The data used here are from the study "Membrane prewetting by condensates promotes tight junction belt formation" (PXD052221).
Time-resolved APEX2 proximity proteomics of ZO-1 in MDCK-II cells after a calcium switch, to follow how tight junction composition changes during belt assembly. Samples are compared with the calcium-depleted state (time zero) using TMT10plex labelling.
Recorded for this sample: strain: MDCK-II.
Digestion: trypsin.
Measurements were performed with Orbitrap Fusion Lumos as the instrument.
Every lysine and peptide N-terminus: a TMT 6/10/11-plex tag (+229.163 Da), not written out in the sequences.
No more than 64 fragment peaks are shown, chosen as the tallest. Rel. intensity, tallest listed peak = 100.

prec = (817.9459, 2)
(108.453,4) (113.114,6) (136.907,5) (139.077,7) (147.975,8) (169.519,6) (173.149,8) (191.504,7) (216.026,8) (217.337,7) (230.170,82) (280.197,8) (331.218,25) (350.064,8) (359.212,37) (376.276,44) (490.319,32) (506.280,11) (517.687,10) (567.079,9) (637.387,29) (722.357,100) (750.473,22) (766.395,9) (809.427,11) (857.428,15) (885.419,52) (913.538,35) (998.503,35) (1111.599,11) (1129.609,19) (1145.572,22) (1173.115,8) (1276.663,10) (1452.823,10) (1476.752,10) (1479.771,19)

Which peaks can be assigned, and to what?
intact tag 230.17 | a1 331.22 | b1 359.21 | y1 376.28 | y2 490.32 | b2 506.28 | y3 637.39 | b4 722.36 | y4 750.47 | p-17(2+) 809.43 | a5 857.43 | b5 885.42 | y5 913.54 | b6 998.50 | y7-18 1111.60 | y7 1129.61 | b7 1145.57

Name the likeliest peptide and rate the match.
  EFTDYLFNK - 99%